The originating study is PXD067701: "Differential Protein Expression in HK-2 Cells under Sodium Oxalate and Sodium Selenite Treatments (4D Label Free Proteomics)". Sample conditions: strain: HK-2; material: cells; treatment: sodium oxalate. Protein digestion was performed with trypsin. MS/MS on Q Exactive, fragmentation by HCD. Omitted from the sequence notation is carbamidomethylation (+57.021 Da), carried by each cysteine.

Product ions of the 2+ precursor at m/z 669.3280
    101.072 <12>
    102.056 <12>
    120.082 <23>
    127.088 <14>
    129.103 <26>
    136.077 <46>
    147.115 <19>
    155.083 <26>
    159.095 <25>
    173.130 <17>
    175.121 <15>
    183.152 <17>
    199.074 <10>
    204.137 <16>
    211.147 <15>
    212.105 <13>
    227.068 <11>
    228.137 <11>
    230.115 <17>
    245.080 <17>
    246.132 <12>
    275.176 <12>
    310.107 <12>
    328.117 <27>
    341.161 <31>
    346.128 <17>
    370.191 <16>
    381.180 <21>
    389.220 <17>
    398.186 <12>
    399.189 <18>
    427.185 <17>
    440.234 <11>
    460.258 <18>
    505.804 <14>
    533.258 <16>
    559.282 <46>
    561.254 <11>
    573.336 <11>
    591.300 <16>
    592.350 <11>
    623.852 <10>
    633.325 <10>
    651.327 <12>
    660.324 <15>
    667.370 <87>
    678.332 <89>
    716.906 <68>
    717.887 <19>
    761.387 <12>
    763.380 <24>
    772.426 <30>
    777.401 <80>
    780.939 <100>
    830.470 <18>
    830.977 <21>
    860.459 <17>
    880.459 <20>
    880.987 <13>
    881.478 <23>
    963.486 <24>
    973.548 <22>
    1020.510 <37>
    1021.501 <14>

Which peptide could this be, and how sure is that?
1) YGPGWVSMANAGK	firm

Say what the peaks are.
y1-H2O+ 129.10 | Imm-Y 136.08 | y1+ 147.12 | Imm-W 159.10 | y2+ 204.14 | int GPG 212.11 | y3+ 275.18 | y4+ 389.22 | int GPGW 398.19 | int PGWV 440.23 | y5+ 460.26 | a5+ 533.26 | y11++ 559.28 | b5+ 561.25 | y6+ 591.30 | b6+ 660.32 | y7+ 678.33 | y8+ 777.40 | y9+ 963.49 | y10+ 1020.51

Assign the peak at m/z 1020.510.
What appears at m/z 1020.510 is y10+, namely the last 10 residues (GWVSMANAGK), charge 1+.

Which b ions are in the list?
b5 and b6.

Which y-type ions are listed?
y1, y2, y3, y4, y5, y6, y7, y8, y9, y10 and y11.

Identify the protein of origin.
Peptidyl-prolyl cis-trans isomerase B (PPIB, P23284), residues 133 to 145.